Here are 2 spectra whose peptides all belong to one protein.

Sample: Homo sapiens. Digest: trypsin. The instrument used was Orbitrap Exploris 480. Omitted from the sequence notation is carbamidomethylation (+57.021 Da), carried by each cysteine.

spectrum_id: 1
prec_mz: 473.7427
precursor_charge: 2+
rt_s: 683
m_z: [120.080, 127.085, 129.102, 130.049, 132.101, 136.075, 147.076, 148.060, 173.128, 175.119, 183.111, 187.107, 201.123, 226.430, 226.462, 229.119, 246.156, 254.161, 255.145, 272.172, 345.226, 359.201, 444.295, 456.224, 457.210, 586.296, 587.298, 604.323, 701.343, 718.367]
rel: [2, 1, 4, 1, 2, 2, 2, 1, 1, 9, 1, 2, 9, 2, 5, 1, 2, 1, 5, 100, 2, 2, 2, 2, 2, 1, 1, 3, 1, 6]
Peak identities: y1 +R (175.119); y2 +A (246.156); y3 +V (345.226); y4 +V (444.295); y5 +C (604.323); y6 +N (718.367); b2 +DL (229.119); y5-NH3 (587.298); a2 (201.123)
Candidates, best first:
1. DLNCVVAR [very strong, 99%]

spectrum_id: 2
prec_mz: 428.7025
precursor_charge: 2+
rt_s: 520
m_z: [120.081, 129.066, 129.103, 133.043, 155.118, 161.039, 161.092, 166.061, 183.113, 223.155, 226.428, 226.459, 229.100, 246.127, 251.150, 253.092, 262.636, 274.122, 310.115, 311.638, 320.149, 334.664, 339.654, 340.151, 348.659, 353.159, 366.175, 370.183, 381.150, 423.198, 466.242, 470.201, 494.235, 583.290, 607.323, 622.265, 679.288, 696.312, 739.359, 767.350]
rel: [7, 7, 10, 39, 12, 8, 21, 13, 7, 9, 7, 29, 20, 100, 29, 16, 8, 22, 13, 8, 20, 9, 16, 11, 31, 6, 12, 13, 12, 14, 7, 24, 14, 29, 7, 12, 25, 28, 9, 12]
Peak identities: y2 +AA (161.092); y5 +HDG (470.201); b2 +CL (274.122); b4++ +IH (262.636); b5++ +D (320.149); b6 +G (696.312); b6++ (348.659); b7 +A (767.350); b6-H2O++ (339.654); a1 (133.043); a2 (246.127); a7 (739.359); internal-GA (129.066); internal-IH-CO (223.155); internal-IH (251.150); internal-HD (253.092); internal-HDG (310.115); internal-IHD (366.175); internal-HDGA (381.150); internal-IHDG (423.198)
Candidates, best first:
1. CLIHDGAA [very strong, 98%]

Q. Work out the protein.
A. Basement membrane-specific heparan sulfate proteoglycan core protein (HSPG2, P98160).